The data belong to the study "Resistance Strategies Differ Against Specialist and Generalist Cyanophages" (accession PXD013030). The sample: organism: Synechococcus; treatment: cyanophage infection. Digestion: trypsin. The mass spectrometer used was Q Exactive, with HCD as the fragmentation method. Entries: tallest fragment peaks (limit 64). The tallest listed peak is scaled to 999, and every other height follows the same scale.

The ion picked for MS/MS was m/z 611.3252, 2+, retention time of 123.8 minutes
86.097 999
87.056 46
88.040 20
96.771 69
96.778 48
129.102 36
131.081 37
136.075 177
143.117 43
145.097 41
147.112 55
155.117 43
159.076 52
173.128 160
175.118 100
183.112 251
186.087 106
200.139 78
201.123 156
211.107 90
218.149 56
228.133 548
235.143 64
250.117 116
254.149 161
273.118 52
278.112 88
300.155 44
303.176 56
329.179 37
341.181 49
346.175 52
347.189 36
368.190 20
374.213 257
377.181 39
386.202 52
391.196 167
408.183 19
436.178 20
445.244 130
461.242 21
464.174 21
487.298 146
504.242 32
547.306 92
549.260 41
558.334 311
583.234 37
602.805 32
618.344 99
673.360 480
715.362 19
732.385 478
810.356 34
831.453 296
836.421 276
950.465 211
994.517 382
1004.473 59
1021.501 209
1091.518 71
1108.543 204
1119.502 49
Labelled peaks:
| m/z | ion |
|---|---|
| 147.11 | y1 |
| 218.15 | y2 |
| 347.19 | y3 |
| 547.31 | y5 |
| 618.34 | y6 |
| 732.39 | y7 |
| 831.45 | y8 |
| 994.52 | y9 |
| 228.13 | b2 |
| 391.20 | b3 |
| 129.10 | y1-18 |
| 201.12 | y2-17 |
| 329.18 | y3-18 |
| 715.36 | y7-17 |
| 211.11 | b2-17 |
| 200.14 | a2 |
| 602.81 | precursor-17(2+) |
| 131.08 | internal AS-28 |
| 159.08 | internal AS |
| 186.09 | internal NA |
| 250.12 | internal NY-28 |
| 273.12 | internal NAS |
| 278.11 | internal NY |
| 377.18 | internal NYV |
| 86.10 | immonium L/I |
| 87.06 | immonium N |
| 136.08 | immonium Y |
Best hit: INYVNASLEAK (confident)
PTMs: none | Elemental formula: C54H88N14O18 | Calculated monoisotopic mass: 1220.6401 Da | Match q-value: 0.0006 | Order taken from the database: I1-N2, S7-L8
Likely also present: LSANYDAIAQR (2+), giving y1 175.12, y2 303.18, y3 374.21, b4 386.20, y4 487.30, y5 558.33, y6 673.36, y7 836.42, y8 950.47, y9 1021.50